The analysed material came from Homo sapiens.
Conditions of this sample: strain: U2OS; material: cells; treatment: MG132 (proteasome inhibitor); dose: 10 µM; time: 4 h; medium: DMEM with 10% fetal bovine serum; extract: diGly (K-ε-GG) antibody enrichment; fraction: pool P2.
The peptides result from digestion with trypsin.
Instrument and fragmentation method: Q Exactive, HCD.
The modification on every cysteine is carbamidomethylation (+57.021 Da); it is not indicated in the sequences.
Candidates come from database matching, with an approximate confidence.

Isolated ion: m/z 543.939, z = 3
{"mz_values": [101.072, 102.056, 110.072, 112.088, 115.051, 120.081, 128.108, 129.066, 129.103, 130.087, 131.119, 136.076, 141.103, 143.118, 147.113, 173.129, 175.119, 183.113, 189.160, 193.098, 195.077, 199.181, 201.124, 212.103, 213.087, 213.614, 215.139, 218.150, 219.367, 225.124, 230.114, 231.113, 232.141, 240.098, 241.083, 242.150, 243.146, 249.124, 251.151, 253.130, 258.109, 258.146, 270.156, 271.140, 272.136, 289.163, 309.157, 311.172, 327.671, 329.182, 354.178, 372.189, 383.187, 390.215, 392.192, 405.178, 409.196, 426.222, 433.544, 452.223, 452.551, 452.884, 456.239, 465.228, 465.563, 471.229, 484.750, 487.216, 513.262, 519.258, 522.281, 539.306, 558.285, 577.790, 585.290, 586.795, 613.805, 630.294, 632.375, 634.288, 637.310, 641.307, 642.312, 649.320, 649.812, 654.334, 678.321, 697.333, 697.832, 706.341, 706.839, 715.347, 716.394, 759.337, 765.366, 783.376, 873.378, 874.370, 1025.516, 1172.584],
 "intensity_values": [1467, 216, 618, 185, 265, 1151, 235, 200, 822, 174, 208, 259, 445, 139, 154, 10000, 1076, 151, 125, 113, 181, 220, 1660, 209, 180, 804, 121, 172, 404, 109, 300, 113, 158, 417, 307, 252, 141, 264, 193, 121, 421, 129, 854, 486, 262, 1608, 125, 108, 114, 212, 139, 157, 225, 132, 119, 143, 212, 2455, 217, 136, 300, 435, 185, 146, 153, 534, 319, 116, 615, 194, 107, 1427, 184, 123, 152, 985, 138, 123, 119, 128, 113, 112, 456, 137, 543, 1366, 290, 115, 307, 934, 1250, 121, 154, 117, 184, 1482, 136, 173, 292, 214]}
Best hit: SLQEFK(+114.04)EDIHNR
ID confidence: 99%
Other contenders: none found
Elemental formula: C69H108N22O24; Calculated monoisotopic mass: 1628.7907 Da; Matched intensity: 75%; Bond coverage: 10 of 11; Source protein: Transcription elongation factor A protein-like 9 (TCEAL9, Q9UHQ7); Protein's organism: Homo sapiens; Observed mass: 1628.795 Da; Specificity: one end was not made by the enzyme
Fragment annotation: 101.072 is imm. Q, 102.056 is imm. E, 110.072 is imm. H, 112.088 is imm. R-NH3, 120.081 is imm. F, 173.129 is a2, 175.119 is y1, 183.113 is b2-H2O, 201.124 is b2, 213.614 is y3++, 230.114 is internal-QE-CO, 240.098 is internal-QE-H2O, 242.150 is internal-LQ, 251.151 is internal-IH, 258.109 is internal-QE, 270.156 is y4++, 272.136 is y2-NH3, 289.163 is y2, 311.172 is b3-H2O, 327.671 is y5++, 329.182 is b3, 354.178 is internal-K(+114.04)E-H2O, 372.189 is internal-K(+114.04)E, 383.187 is y6-H2O++, 390.215 is internal-FK(+114.04), 392.192 is y6++, 405.178 is internal-QEF, 409.196 is y3-NH3, 426.222 is y3, 487.216 is internal-K(+114.04)ED, 513.262 is y7++, 519.258 is internal-EFK(+114.04), 522.281 is y4-NH3, 539.306 is y4, 577.790 is y8-H2O++, 586.795 is y8++, 634.288 is internal-FK(+114.04)ED, 637.310 is y5-NH3, 642.312 is y9-H2O++, 654.334 is y5, 706.341 is y10-H2O++, 706.839 is y10-NH3++, 715.347 is y10++, 765.366 is y6-H2O, 783.376 is y6, 1025.516 is y7, 1172.584 is y8